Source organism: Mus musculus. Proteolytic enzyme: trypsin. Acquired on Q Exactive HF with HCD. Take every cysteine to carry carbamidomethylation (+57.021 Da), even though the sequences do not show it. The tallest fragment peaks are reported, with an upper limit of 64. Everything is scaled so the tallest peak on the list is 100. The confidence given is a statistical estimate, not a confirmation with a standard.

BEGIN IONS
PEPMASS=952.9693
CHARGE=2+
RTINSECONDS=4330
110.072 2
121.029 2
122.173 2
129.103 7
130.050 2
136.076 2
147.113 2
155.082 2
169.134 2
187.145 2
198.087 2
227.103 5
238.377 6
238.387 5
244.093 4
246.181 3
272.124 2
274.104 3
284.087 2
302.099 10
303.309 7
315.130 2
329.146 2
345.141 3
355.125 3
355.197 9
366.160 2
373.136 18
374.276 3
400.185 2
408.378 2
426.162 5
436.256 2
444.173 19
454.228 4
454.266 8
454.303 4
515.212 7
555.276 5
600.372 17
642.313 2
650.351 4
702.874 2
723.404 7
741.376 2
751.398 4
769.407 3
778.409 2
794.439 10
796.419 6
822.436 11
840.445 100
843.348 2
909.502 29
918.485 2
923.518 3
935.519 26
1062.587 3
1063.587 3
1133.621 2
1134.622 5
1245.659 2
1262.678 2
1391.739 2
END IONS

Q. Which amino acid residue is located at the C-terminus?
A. That is lysine (K).

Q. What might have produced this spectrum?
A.
* [Acetyl]-SGDAAAEQAAEYVPEKVK: 99%

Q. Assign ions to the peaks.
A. [(147.113, "y_1"), (246.181, "y_2"), (374.276, "y_3"), (600.372, "y_5"), (1062.587, "y_9"), (1133.621, "y_10"), (130.050, "b_1"), (302.099, "b_3"), (373.136, "b_4"), (444.173, "b_5"), (515.212, "b_6"), (843.348, "b_9"), (129.103, "y_1-H2O"), (284.087, "b_3-H2O"), (355.125, "b_4-H2O"), (426.162, "b_5-H2O"), (274.104, "a_3"), (345.141, "a_4"), (244.093, "internal GDA"), (272.124, "internal AAE"), (315.130, "internal GDAA"), (329.146, "internal AEQ"), (355.197, "internal PEK"), (400.185, "internal AAEQ"), (454.266, "internal VPEK"), (136.076, "imm(Y)"), (1063.587, "y_9 isotope")]

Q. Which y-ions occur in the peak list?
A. y1, y2, y3, y5, y9 and y10.